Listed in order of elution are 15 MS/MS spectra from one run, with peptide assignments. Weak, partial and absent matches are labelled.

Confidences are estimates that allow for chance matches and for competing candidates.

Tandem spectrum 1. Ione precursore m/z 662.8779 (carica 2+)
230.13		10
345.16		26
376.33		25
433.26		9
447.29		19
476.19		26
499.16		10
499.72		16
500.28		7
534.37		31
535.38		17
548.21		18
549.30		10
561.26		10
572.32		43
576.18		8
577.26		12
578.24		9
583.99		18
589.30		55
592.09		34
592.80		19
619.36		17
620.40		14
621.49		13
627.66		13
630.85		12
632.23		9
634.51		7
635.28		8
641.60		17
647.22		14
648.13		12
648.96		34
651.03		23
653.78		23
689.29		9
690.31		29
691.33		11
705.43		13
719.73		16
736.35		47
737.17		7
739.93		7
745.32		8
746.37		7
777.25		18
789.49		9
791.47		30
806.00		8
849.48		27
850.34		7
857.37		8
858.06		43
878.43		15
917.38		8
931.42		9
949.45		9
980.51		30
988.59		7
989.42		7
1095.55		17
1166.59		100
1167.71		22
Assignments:
m/z 376.33: y1
m/z 447.29: y2
m/z 534.37: y3
m/z 736.35: y5
m/z 849.48: y6
m/z 980.51: y7
m/z 345.16: b1
m/z 476.19: b2
m/z 589.30: b3
m/z 791.47: b5
m/z 878.43: b6
m/z 949.45: b7
m/z 931.42: b7-H2O
m/z 561.26: a3
m/z 653.78: prec-H2O^2
m/z 737.17: y5+i
m/z 850.34: y6+i
Peptide candidates:
1. [TMT6plex]-DMLAMSAK[TMT6plex] (almost certain)
Theoretical neutral mass: 1323.7296 Da
Explained intensity: 34%
Neutral mass: 1323.741 Da
Stretches of unproven order: A4-M5

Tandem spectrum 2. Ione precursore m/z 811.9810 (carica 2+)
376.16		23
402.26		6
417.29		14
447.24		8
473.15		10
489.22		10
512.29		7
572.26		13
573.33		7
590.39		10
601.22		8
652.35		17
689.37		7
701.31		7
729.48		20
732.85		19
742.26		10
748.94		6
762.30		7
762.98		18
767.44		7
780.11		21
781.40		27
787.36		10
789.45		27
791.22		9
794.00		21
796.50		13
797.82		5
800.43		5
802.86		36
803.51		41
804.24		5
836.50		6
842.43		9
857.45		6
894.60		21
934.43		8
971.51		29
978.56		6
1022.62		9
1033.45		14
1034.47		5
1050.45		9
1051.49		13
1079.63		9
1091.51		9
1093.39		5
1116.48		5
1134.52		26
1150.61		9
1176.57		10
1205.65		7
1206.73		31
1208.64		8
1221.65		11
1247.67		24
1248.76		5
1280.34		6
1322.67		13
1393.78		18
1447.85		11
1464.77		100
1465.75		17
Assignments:
m/z 376.16: y1
m/z 489.22: y2
m/z 652.35: y3
m/z 781.40: y4
m/z 894.60: y5
m/z 1022.62: y6
m/z 512.29: y6^2
m/z 1150.61: y7
m/z 1221.65: y8
m/z 1322.67: y9
m/z 402.26: b2
m/z 473.15: b3
m/z 601.22: b4
m/z 729.48: b5
m/z 842.43: b6
m/z 971.51: b7
m/z 1134.52: b8
m/z 1247.67: b9
m/z 1116.48: b8-H2O
m/z 701.31: a5
m/z 802.86: prec-H2O^2
m/z 1248.76: b9+i
Peptide candidates:
1. [TMT6plex]-ATAQQLEYLK[TMT6plex] (almost certain)
Theoretical neutral mass: 1621.9445 Da
Explained intensity: 37%
Neutral mass: 1621.947 Da
Stretches of unproven order: none

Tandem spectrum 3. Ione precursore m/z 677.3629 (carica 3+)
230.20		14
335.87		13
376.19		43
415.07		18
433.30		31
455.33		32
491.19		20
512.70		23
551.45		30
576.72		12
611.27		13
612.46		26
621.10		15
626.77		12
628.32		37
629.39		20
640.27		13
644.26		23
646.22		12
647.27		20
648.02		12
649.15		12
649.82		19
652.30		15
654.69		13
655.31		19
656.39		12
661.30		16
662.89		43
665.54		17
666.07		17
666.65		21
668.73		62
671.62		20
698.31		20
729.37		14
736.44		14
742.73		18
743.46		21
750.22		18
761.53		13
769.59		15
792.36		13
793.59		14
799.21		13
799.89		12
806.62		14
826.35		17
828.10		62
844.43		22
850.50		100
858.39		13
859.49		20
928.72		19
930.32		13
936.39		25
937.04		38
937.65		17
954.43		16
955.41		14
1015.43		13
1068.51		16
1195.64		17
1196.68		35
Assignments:
m/z 376.19: y1
m/z 491.19: y2
m/z 628.32: y3
m/z 729.37: y4
m/z 858.39: y5
m/z 698.31: b4
m/z 826.35: b5
m/z 954.43: b6
m/z 551.45: b7^2
m/z 828.10: b12^2
m/z 611.27: y3-NH3
m/z 936.39: b6-H2O
m/z 671.62: prec-H2O^3
m/z 629.39: y3+i
Peptide candidates:
1. [TMT6plex]-ANPWQQFAETHN[Deamidated]K[TMT6plex] (almost certain)
Theoretical neutral mass: 2029.0423 Da
Explained intensity: 25%
Neutral mass: 2029.067 Da
Stretches of unproven order: A1-W4

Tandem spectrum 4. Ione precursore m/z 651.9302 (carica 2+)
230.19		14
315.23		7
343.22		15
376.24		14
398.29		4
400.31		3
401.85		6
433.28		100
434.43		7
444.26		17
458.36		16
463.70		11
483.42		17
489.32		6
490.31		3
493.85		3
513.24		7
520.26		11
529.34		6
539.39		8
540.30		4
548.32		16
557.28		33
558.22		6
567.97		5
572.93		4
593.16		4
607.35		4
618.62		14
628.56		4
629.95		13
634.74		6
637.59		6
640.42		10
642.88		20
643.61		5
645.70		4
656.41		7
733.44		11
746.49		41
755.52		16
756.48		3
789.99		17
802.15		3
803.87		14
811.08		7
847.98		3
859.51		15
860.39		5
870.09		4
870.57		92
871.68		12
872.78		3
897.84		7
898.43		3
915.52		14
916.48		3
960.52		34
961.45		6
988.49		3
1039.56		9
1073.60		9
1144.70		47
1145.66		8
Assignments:
m/z 376.24: y1
m/z 433.28: y2
m/z 548.32: y3
m/z 746.49: y5
m/z 859.51: y6
m/z 960.52: y7
m/z 343.22: b1
m/z 444.26: b2
m/z 557.28: b3
m/z 656.41: b4
m/z 755.52: b5
m/z 870.57: b6
m/z 539.39: b3-H2O
m/z 315.23: a1
m/z 529.34: a3
m/z 642.88: prec-H2O^2
m/z 434.43: y2+i
m/z 558.22: b3+i
m/z 756.48: b5+i
m/z 860.39: y6+i
m/z 871.68: b6+i
m/z 961.45: y7+i
Peptide candidates:
1. [TMT6plex]-LTIVVDGK[TMT6plex] (almost certain)
Theoretical neutral mass: 1301.8324 Da
Explained intensity: 58%
Neutral mass: 1301.846 Da
Stretches of unproven order: none

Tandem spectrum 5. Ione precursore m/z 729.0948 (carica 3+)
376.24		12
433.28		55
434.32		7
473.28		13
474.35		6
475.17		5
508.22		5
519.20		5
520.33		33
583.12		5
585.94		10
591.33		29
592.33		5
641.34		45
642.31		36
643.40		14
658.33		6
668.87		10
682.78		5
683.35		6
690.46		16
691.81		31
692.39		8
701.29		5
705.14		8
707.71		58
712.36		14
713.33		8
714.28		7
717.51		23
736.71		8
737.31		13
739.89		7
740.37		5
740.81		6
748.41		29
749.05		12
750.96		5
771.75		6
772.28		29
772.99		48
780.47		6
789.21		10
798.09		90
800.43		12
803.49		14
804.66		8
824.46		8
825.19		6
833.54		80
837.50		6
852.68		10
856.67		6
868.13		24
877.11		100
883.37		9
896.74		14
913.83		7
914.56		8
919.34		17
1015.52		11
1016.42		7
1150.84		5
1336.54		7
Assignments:
m/z 376.24: y1
m/z 433.28: y2
m/z 520.33: y3
m/z 591.33: y4
m/z 690.46: y5
m/z 803.49: y6
m/z 585.94: y10^2
m/z 914.56: b7
m/z 1015.52: b8
m/z 691.81: b12^2
m/z 748.41: b13^2
m/z 798.09: b14^2
m/z 833.54: b15^2
m/z 877.11: b16^2
m/z 789.21: b14-H2O^2
m/z 824.46: b15-H2O^2
m/z 868.13: b16-H2O^2
m/z 896.74: b17-H2O^2
m/z 800.43: b6 or y14^2
m/z 434.32: y2+i
m/z 592.33: y4+i
m/z 804.66: y6+i
m/z 1016.42: b8+i
Peptide candidates:
1. [TMT6plex]-VADATINTPNGVLVASGK[TMT6plex] (highly likely)
Theoretical neutral mass: 2184.2520 Da
Explained intensity: 55%
Neutral mass: 2184.263 Da
Stretches of unproven order: V1-N7, P9-V12

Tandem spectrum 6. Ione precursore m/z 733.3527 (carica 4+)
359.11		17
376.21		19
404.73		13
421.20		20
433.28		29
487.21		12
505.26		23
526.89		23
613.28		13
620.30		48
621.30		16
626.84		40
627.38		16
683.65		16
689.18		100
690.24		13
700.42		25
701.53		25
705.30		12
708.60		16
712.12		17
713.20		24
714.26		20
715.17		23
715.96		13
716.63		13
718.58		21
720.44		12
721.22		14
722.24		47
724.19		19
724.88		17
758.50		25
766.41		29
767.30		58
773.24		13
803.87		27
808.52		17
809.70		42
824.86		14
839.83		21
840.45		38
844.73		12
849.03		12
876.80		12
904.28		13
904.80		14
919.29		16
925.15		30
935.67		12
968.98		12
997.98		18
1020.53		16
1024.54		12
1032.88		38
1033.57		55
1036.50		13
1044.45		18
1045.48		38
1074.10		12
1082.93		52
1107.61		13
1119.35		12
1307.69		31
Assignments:
m/z 376.21: y1
m/z 505.26: y2
m/z 620.30: y3
m/z 767.30: y4
m/z 766.41: y11^2
m/z 839.83: y12^2
m/z 904.80: y13^2
m/z 1119.35: y17^2
m/z 808.52: b5
m/z 404.73: b5^2
m/z 526.89: b7^2
m/z 626.84: b9^2
m/z 700.42: b10^2
m/z 1032.88: b16^2
m/z 1082.93: b17^2
m/z 359.11: y1-NH3
m/z 487.21: y2-H2O
m/z 919.29: b14^2 or b6-H2O
m/z 621.30: y3+i
Peptide candidates:
1. [TMT6plex]-VHDLNEDAEFDENGVEVFDEK[TMT6plex] and a sodium ion in place of a proton (+21.982 Da), position not fixed by the fragments (highly likely)
Neutral mass: 2929.382 Da

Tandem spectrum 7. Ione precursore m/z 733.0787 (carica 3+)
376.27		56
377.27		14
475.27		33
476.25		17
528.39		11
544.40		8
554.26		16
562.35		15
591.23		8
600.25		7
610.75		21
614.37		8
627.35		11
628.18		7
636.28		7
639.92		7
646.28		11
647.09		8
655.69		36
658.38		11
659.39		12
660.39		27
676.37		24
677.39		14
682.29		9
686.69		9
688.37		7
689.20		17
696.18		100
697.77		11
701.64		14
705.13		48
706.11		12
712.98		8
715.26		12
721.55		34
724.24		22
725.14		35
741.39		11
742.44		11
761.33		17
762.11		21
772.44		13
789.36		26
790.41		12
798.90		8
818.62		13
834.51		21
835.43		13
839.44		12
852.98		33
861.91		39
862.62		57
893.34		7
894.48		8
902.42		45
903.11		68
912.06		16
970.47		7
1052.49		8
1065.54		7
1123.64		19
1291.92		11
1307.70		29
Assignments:
m/z 376.27: y1
m/z 475.27: y2
m/z 562.35: y3
m/z 676.37: y4
m/z 789.36: y5
m/z 682.29: y11^2
m/z 636.28: b4
m/z 834.51: b6
m/z 655.69: b11^2
m/z 705.13: b12^2
m/z 761.33: b13^2
m/z 818.62: b14^2
m/z 861.91: b15^2
m/z 658.38: y4-H2O
m/z 659.39: y4-NH3
m/z 646.28: b11-H2O^2
m/z 852.98: b15-H2O^2
m/z 902.42: b16-H2O^2
m/z 1065.54: a9
m/z 772.44: y5-NH3 or y13-H2O^2
m/z 377.27: y1+i
m/z 790.41: y5+i
m/z 835.43: b6+i
Peptide candidates:
1. [TMT6plex]-VYSGVVN[Deamidated]SGDTVLNSVK[TMT6plex] (highly likely)
Theoretical neutral mass: 2196.2044 Da
Explained intensity: 41%
Neutral mass: 2196.214 Da
Stretches of unproven order: V1-G4, N7-T11

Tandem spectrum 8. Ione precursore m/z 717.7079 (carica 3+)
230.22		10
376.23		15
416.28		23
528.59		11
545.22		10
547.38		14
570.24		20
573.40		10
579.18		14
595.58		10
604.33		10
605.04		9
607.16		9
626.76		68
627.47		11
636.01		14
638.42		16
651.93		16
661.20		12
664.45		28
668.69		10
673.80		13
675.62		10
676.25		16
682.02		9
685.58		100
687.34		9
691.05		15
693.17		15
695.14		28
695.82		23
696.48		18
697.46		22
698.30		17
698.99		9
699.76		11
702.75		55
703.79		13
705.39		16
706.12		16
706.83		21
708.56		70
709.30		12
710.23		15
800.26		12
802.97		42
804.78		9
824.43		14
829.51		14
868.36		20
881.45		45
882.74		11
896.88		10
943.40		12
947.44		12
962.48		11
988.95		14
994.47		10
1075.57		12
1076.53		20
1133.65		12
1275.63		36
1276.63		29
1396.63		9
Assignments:
m/z 416.28: y4
m/z 547.38: y5
m/z 710.23: y6
m/z 824.43: y7
m/z 881.45: y8
m/z 994.47: y9
m/z 605.04: y11^2
m/z 573.40: b4
m/z 943.40: b8
m/z 579.18: b10^2
m/z 636.01: b11^2
m/z 664.45: b12^2
m/z 802.97: b14^2
m/z 868.36: b15^2
m/z 896.88: b16^2
m/z 988.95: b18^2
m/z 626.76: b11-H2O^2
Peptide candidates:
1. [TMT6plex]-SGAQPSGELTIGNYMGALR (highly likely)
Theoretical neutral mass: 2150.0993 Da
Explained intensity: 29%
Neutral mass: 2150.102 Da
Stretches of unproven order: S1-Q4, P5-E8, L9-T10, A17-L18

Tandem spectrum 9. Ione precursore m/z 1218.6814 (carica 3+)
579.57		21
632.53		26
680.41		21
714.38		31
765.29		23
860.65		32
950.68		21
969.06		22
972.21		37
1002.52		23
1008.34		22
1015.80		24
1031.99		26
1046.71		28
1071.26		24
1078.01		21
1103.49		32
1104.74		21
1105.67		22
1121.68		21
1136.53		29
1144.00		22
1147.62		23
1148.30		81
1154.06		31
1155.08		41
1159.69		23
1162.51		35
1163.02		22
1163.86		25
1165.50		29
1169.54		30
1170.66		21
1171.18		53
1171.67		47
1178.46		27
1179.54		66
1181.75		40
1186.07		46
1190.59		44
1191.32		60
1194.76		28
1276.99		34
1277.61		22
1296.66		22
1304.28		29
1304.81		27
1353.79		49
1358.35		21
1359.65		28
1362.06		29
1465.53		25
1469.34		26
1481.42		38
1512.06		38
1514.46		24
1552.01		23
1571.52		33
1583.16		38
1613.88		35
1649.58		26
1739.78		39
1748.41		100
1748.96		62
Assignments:
m/z 1296.66: y8
m/z 1353.79: y9
m/z 969.06: y14^2
m/z 1147.62: y15^2
m/z 1304.28: y18^2
m/z 1046.71: b6
m/z 1359.65: b9
m/z 680.41: b9^2
m/z 714.38: b14^3
m/z 1179.54: b16^2
m/z 1276.99: b18^2
m/z 1181.75: y7-H2O
Peptide candidates:
1. [TMT6plex]-MEAAGK[TMT6plex]PTDK[TMT6plex]PNLVC[Carbamidomethyl]GPVQIC[Carbamidomethyl]WHK[TMT6plex] isolated at M+1 (about even)
2. [TMT6plex]-MEAAGK[TMT6plex]PTDK[TMT6plex]PN[Deamidated]LVC[Carbamidomethyl]GPVQIC[Carbamidomethyl]WHK[TMT6plex] (less likely)
The 1 Da shift has two readings: isotope or deamidation.
Neutral mass: 3653.022 Da (M+1 peak)

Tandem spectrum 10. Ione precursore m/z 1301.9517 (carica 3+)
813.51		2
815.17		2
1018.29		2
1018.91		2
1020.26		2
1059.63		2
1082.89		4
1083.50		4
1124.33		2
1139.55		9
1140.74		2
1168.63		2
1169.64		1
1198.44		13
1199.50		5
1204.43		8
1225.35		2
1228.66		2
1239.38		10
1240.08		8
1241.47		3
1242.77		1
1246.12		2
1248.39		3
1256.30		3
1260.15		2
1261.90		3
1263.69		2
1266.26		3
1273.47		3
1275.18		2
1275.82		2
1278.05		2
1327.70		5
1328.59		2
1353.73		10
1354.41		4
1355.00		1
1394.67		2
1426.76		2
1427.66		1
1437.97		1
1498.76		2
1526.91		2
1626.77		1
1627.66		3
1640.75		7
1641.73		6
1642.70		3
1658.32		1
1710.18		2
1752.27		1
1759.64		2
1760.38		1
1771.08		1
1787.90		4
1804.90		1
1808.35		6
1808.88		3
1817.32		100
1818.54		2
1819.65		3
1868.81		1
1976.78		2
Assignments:
m/z 1198.44: y11
m/z 1327.70: y12
m/z 1426.76: y13
m/z 1394.67: b11
m/z 1640.75: b13
m/z 1018.29: b16^2
m/z 1082.89: b17^2
m/z 1139.55: b18^2
m/z 1204.43: b19^2
m/z 1239.38: b20^2
m/z 1353.73: b22^2
m/z 1817.32: b31^2
m/z 1199.50: y11+i
m/z 1328.59: y12+i
m/z 1427.66: y13+i
m/z 1641.73: b13+i
Peptide candidates:
1. [TMT6plex]-TPEGQAPEEIIMDQ[Deamidated]HEEIEAVEPEASAEQVDPR (more likely than not)
Neutral mass: 3902.833 Da

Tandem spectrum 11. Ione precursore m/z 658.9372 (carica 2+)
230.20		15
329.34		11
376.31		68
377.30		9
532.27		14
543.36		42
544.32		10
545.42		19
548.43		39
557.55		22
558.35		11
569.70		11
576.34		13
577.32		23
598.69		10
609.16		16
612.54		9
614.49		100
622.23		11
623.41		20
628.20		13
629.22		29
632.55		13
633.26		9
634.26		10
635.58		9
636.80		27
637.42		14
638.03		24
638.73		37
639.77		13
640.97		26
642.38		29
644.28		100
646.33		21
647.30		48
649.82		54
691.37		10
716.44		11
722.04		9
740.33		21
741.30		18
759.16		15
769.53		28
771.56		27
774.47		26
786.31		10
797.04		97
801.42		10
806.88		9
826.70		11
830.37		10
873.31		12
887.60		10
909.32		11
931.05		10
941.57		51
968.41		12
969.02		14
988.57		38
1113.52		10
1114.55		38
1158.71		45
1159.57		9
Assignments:
m/z 376.31: y1
m/z 548.43: y3
m/z 774.47: y5
m/z 887.60: y6
m/z 988.57: y7
m/z 329.34: b1
m/z 543.36: b3
m/z 769.53: b5
m/z 826.70: b6
m/z 941.57: b7
m/z 649.82: prec-H2O^2
m/z 377.30: y1+i
m/z 544.32: b3+i
Peptide candidates:
1. [TMT6plex]-VTLLLGDK[TMT6plex] (almost certain)
Theoretical neutral mass: 1315.8481 Da
Explained intensity: 26%
Neutral mass: 1315.860 Da
Stretches of unproven order: none

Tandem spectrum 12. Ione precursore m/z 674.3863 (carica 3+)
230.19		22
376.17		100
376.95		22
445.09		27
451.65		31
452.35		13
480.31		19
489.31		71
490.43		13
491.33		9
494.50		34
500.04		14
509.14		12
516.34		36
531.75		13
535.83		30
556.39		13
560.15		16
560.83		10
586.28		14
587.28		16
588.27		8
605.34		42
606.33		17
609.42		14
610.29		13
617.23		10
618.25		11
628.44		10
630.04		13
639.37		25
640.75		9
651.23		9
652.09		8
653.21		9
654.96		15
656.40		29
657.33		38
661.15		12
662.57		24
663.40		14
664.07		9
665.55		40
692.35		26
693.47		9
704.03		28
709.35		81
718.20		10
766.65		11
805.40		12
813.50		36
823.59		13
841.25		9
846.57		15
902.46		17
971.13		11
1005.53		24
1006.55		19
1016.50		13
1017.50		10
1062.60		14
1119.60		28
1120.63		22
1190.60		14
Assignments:
m/z 376.17: y1
m/z 491.33: y2
m/z 605.34: y3
m/z 692.35: y4
m/z 902.46: y6
m/z 451.65: y6^2
m/z 480.31: y7^2
m/z 1016.50: y8
m/z 1005.53: b7
m/z 1062.60: b8
m/z 531.75: b8^2
m/z 1119.60: b9
m/z 665.55: b11^2
m/z 709.35: b12^2
m/z 823.59: b14^2
m/z 587.28: y3-H2O
m/z 494.50: b7-H2O^2
m/z 656.40: b11-H2O^2
m/z 805.40: y5 or b5
m/z 606.33: y3+i
m/z 693.47: y4+i
m/z 1006.55: b7+i
m/z 1017.50: y8+i
m/z 1120.63: b9+i
Peptide candidates:
1. [TMT6plex]-VFTEVTVGGPLSNN[Deamidated]K[TMT6plex] (about even)
2. [TMT6plex]-VFTEVTVGGPLSN[Deamidated]NK[TMT6plex] (about even)
Too few site-determining ions to place the modification firmly.
Neutral mass: 2020.137 Da

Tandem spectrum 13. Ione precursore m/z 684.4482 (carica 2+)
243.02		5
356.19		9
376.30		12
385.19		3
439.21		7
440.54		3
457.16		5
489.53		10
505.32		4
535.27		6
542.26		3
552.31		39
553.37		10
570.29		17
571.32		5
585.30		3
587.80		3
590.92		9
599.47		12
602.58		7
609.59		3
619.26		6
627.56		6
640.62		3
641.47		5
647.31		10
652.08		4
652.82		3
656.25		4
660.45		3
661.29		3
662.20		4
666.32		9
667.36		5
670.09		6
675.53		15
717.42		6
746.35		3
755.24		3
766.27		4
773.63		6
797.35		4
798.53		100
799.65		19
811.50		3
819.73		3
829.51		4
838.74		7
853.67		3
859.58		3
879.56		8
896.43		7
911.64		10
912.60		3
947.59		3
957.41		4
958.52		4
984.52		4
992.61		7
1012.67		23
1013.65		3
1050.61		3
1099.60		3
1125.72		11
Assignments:
m/z 376.30: y1
m/z 489.53: y2
m/z 602.58: y3
m/z 798.53: y5
m/z 911.64: y6
m/z 1012.67: y7
m/z 1125.72: y8
m/z 243.02: b2
m/z 356.19: b3
m/z 457.16: b4
m/z 570.29: b5
m/z 667.36: b6
m/z 879.56: b8
m/z 992.61: b9
m/z 439.21: b4-H2O
m/z 552.31: b5-H2O
m/z 675.53: prec-H2O^2
m/z 553.37: b5-H2O+i
m/z 571.32: b5+i
m/z 799.65: y5+i
m/z 912.60: y6+i
m/z 1013.65: y7+i
Peptide candidates:
1. NQITLPVILK[TMT6plex] (almost certain)
Theoretical neutral mass: 1366.8751 Da
Explained intensity: 64%
Neutral mass: 1366.882 Da
Stretches of unproven order: N1-Q2

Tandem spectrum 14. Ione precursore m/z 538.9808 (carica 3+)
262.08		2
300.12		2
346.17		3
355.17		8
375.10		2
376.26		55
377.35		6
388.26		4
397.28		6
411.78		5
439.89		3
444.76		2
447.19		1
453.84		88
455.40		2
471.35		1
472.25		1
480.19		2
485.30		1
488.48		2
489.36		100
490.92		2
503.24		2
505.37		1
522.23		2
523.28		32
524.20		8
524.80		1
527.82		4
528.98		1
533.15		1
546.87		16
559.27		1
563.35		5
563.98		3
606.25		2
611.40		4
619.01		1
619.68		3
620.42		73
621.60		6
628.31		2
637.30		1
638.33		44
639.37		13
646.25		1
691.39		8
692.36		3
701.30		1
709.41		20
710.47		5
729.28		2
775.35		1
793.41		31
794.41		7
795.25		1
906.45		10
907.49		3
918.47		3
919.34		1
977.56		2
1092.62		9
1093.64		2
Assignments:
m/z 793.41: y6
m/z 397.28: y6^2
m/z 906.45: y7
m/z 453.84: y7^2
m/z 489.36: y8^2
m/z 638.33: b4
m/z 709.41: b5
m/z 355.17: b5^2
m/z 411.78: b6^2
m/z 563.35: b8^2
m/z 388.26: y6-H2O^2
m/z 691.39: b5-H2O
m/z 523.28: a3
m/z 639.37: b4+i
m/z 692.36: b5-H2O+i
m/z 710.47: b5+i
m/z 794.41: y6+i
m/z 907.49: y7+i
Peptide candidates:
1. [TMT6plex]-YSASALRFN[Deamidated]LSR (highly likely)
Theoretical neutral mass: 1613.8728 Da
Explained intensity: 62%
Neutral mass: 1613.921 Da
Stretches of unproven order: Y1-S4, R7-F8, N9-R12

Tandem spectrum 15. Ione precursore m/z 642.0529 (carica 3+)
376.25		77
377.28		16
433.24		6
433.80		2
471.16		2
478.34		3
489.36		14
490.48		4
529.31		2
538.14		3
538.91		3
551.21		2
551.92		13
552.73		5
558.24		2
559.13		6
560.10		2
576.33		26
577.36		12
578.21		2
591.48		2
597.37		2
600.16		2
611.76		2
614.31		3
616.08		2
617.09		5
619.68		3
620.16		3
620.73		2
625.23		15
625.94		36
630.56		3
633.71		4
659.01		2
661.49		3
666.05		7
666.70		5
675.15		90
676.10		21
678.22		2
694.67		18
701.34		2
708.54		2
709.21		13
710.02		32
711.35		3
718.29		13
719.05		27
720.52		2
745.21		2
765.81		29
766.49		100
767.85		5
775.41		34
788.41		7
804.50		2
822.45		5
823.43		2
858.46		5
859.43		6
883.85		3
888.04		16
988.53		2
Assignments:
m/z 376.25: y1
m/z 489.36: y2
m/z 576.33: y3
m/z 822.45: y5
m/z 858.46: b6
m/z 551.92: b8^2
m/z 625.23: b9^2
m/z 718.29: b11^2
m/z 775.41: b12^2
m/z 804.50: y5-H2O
m/z 765.81: b12-H2O^2
m/z 675.15: b10^2 or y4
m/z 377.28: y1+i
m/z 490.48: y2+i
m/z 577.36: y3+i
m/z 823.43: y5+i
Peptide candidates:
1. [TMT6plex]-VSTLNNPFFVSLK[TMT6plex] (almost certain)
Theoretical neutral mass: 1923.1235 Da
Explained intensity: 48%
Neutral mass: 1923.137 Da
Stretches of unproven order: V1-N6, P7-F8

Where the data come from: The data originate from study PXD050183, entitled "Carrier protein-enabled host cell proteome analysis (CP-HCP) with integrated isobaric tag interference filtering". The material is from Escherichia coli. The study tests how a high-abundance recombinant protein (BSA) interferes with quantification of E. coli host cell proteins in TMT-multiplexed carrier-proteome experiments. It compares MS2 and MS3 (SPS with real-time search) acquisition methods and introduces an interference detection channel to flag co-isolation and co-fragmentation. Digestion: trypsin. MS instrument: Orbitrap Fusion | fragmentation: CID. Fragment tolerance: 0.5 m/z.